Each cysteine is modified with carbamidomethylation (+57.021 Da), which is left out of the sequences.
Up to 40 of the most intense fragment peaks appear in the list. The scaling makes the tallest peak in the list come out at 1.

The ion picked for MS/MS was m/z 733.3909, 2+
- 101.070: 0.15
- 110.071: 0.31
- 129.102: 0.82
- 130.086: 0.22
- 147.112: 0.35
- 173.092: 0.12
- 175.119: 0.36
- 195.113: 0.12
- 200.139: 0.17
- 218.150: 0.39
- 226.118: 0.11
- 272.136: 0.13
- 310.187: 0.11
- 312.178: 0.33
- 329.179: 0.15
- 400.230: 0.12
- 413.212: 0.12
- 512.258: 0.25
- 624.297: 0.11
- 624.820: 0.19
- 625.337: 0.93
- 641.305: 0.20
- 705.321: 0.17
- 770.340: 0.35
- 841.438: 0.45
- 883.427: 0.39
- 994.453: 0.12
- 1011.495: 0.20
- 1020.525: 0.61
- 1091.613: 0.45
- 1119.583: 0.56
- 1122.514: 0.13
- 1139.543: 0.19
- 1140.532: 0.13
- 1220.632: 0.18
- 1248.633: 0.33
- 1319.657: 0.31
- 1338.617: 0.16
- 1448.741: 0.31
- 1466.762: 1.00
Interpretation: RDKPQPPSNVEAK
Estimated confidence: secure, 99%
Molecular formula: C62H104N20O21; Mass error: -0.8 ppm; Intensity explained: 54%; Neutral mass: 1464.767 Da; Order taken from the database: R1-D2, P4-Q5, P6-N9
Ion assignments: y1 147.112; y2 218.150; y8 841.438; b2 272.136; b3 400.230; b5 625.337; b9 1020.525; b10 1119.583; b11 1248.633; b11 2+ 624.820; b12 1319.657; y1-H2O 129.102; y1-NH3 130.086; y2-H2O 200.139; y3-H2O 329.179; a11 1220.632; int. PP 195.113; int. PQ 226.118; int. PPSNVE 624.297; immonium Q 101.070

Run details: organism=Schistosoma mansoni. The sample: material: male posterior third (back end); time: adult, 45 days after mouse infection; sex: male. Proteins were subjected to digestion with trypsin.